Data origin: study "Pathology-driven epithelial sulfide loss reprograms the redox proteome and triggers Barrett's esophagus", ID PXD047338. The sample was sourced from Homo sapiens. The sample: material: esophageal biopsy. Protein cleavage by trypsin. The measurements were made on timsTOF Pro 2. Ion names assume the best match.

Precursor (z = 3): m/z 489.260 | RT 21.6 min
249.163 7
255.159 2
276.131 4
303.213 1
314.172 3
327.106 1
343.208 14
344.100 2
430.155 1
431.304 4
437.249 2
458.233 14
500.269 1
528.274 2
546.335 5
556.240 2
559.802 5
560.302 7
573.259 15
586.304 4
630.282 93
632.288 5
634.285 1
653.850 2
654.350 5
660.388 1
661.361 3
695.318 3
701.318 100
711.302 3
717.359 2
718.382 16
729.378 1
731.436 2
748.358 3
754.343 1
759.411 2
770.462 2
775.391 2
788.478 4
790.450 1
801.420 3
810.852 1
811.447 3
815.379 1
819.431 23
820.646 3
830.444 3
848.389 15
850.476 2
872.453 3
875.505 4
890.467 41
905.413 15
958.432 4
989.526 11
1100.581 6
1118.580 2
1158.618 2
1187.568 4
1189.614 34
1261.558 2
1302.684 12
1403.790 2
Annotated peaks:
y(2)	303.213
y(3)	431.304
y(4)	546.335
y(5)	661.361
y(6)	718.382
y(7)	819.431
y(8)	890.467
y(9)	989.526
y(10)	1118.580
y(11)	1189.614
y(7)-H2O	801.420
y(8)-H2O	872.453
y(11)-H2O++	586.304
LAE internal	314.172
Proposed sequence: YLAEVATGDDKKR (prob. 99%)
Elemental formula: C63H104N18O22
Bonds covered: 10 of 12
Protein match: 14-3-3 protein sigma (SFN, P31947)
Location: 130-142
Stretches of unproven order: Y1-L2, K12-R13